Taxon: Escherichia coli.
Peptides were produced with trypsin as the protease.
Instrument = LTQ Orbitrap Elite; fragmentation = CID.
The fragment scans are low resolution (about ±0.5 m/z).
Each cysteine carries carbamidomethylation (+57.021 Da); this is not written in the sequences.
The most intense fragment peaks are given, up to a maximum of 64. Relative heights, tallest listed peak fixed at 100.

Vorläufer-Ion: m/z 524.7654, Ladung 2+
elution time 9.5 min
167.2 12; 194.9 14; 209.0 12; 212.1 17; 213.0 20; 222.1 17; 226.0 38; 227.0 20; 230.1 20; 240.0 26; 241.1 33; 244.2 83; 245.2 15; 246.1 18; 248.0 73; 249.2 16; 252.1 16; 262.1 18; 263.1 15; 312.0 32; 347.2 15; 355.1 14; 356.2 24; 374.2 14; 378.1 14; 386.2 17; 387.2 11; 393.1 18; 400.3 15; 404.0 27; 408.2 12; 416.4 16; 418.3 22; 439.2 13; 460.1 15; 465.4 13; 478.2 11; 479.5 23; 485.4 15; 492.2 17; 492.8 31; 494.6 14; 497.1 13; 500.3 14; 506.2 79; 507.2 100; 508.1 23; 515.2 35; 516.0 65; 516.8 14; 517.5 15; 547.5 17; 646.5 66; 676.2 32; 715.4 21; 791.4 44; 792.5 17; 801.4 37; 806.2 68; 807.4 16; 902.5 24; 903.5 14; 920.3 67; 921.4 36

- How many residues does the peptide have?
  It contains 9 residues.

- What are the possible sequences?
  1) KEDEEAVTK (confident)

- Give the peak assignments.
  y2 248.0; y8 920.3; parent-H2O 2+ 516.0; y7 791.4; b7 801.4; y8 iso1 921.4; b2-NH3 241.1; y6 676.2; b3-NH3 356.2; b8 902.5; y4 418.3; a2 or y2-H2O 230.1; y7 iso1 792.5; y5 547.5; y3 347.2; b8 iso1 903.5; b3-H2O 355.1

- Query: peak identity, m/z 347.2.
  m/z 347.2 is labelled y3, which refers to the last 3 residues (VTK), charge 1+.

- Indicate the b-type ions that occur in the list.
  b7 and b8.